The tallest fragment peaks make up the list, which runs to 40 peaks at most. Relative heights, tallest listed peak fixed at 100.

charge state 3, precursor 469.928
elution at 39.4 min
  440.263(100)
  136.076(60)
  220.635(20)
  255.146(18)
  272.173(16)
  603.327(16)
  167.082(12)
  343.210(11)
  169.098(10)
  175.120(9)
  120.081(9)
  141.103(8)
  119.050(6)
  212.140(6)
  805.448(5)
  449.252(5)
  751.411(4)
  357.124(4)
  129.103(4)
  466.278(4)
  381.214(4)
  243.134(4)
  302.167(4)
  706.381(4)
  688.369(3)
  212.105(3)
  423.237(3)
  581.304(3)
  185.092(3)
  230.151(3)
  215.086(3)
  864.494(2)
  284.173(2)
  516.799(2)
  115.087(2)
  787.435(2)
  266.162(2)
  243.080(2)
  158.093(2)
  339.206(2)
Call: TKLEFSVYPAPR (prob. 98%)
Modified residues: none; Monoisotopic mass: 1406.7558 Da; Source protein: Tubulin alpha chain-like 3 (TUBAL3, A6NHL2); Residues: 172-183; Taxon: Homo sapiens; Neutral mass: 1406.762 Da; Residues whose order the peaks leave open: T1-K2, L3-S6
Fragment ions:
120.081 imm. F
136.076 imm. Y
141.103 internal PA-CO
158.093 y1-NH3
169.098 internal PA
175.120 y1
212.140 b2-H2O
220.635 y4++
230.151 b2
243.134 internal LE
255.146 y2-NH3
272.173 y2
302.167 y5++
343.210 y3
423.237 y4-NH3
440.263 y4
581.304 y10-NH3++
603.327 y5
688.369 b6-H2O
706.381 b6
787.435 b7-H2O
805.448 b7

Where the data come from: The analysed material came from Homo sapiens. The proteins underwent trypsin digestion. Fragmentation was done with HCD.